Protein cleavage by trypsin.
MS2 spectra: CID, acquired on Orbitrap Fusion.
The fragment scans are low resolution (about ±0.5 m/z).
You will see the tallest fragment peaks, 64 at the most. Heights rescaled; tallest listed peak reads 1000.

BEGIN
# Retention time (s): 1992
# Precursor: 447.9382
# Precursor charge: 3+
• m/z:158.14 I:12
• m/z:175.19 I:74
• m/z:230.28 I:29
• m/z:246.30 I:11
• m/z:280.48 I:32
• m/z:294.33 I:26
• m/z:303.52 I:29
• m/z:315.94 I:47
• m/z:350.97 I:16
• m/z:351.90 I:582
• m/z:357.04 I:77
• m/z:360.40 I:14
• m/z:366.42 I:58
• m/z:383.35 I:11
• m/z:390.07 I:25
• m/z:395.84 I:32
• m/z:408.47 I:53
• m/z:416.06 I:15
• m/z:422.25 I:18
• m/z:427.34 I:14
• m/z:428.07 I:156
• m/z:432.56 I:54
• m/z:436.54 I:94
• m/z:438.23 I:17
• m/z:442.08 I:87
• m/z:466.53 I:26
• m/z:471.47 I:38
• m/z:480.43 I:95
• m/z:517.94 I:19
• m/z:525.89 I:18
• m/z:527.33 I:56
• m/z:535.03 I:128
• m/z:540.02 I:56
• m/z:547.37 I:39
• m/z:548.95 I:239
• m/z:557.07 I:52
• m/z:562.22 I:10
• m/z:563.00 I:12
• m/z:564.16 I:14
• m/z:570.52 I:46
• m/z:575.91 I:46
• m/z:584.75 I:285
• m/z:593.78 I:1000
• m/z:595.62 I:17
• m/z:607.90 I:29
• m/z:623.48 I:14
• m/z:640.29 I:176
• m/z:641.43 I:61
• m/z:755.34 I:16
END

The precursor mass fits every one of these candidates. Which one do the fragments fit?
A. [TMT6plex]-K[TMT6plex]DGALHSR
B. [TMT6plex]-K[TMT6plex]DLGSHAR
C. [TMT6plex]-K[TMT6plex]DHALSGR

B fits best.

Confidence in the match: 0.99
Labelled peaks:
y1 175.19
b1²⁺ 294.33
b2²⁺ 351.90
b3²⁺ 408.47
b4-H2O²⁺ 428.07
b4²⁺ 436.54
prec-H2O³⁺ 442.08
b5²⁺ 480.43
y5 527.33
b6²⁺ 548.95
b7²⁺ 584.75
y6 640.29
y6 13C 641.43